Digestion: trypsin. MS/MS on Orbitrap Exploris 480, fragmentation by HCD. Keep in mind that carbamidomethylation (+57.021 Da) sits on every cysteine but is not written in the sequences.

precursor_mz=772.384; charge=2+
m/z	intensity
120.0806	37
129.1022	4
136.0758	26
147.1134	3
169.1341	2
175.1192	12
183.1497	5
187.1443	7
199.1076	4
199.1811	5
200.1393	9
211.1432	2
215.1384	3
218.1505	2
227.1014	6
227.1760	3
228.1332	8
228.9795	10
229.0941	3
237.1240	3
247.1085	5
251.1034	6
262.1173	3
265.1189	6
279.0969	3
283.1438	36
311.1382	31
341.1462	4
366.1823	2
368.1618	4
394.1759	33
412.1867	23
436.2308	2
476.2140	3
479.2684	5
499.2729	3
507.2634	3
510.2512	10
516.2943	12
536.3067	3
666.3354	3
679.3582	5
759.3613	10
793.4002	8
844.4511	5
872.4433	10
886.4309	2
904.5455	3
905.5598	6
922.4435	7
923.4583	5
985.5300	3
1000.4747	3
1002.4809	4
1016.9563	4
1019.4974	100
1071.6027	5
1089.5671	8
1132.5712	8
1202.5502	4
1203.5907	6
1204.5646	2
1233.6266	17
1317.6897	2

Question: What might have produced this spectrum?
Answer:
1) FYTLPENYPMIR	0.99

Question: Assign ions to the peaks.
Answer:
y8: 1019.4974
imm. F: 120.0806
a2: 283.1438
b3-H2O: 394.1759
b2: 311.1382
imm. Y: 136.0758
b3: 412.1867
y10: 1233.6266
y4: 516.2943
y1: 175.1192
y8(2+): 510.2512
y6: 793.4002
y9: 1132.5712
internal TL-CO: 187.1443
y7: 922.4435
internal YT: 265.1189
internal PE: 227.1014
internal YT-H2O: 247.1085
internal LP-CO: 183.1497
y5: 679.3582
internal PEN: 341.1462
internal PE-CO: 199.1076
internal TL: 215.1384
y4-NH3: 499.2729
internal YT-CO: 237.1240
b4-H2O: 507.2634
internal LP: 211.1432

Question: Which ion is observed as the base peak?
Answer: m/z: 1019.4974 | Ion: y8 | Description: the last 8 residues (PENYPMIR), charge 1+

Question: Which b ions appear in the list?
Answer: b2 and b3.

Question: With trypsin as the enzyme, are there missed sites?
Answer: No missed cleavages.